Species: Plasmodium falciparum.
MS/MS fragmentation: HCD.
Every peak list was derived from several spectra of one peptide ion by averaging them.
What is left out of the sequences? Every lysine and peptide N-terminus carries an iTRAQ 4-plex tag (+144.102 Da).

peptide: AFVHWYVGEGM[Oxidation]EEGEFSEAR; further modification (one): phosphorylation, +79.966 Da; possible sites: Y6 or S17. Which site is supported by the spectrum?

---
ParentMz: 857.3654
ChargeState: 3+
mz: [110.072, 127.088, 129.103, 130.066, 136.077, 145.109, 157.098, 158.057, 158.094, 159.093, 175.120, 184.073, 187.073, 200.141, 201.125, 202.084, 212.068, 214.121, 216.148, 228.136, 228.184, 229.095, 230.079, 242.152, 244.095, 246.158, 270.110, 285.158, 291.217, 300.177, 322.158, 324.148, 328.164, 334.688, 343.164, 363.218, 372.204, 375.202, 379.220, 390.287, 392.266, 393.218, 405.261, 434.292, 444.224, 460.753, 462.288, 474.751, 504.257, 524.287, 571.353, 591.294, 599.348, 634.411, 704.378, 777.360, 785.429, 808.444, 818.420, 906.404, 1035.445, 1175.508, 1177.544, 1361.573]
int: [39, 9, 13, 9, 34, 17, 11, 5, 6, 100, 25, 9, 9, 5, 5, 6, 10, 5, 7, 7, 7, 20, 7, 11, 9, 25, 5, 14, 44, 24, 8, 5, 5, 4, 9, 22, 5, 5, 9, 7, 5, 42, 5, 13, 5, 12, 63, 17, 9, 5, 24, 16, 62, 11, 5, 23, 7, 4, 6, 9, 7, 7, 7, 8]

The peptide is AFVHWYVGEGM[Oxidation]EEGEFS[Phospho]EAR; the site is S17. A fit to b6²⁺ at 474.751 and b7²⁺ at 524.287 is obtained with S17 and not with Y6.

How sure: 99%
Ion assignments:
110.072: immonium H
129.103: internal-VG-CO
136.077: immonium Y
145.109: cleaved tag
157.098: internal-VG
158.094: y1-NH3
159.093: immonium W
175.120: y1
187.073: internal-GE
216.148: b1
244.095: internal-GEG
246.158: y2
300.177: b4²⁺
324.148: internal-HW
343.164: internal-VGEG
363.218: b2
375.202: y3
393.218: b5²⁺
434.292: a3
444.224: y4-H3PO4
462.288: b3
474.751: b6²⁺
524.287: b7²⁺
571.353: a4
591.294: y5-H3PO4
599.348: b4
777.360: y7-H3PO4
785.429: b5
906.404: y8-H3PO4
1035.445: y9-H3PO4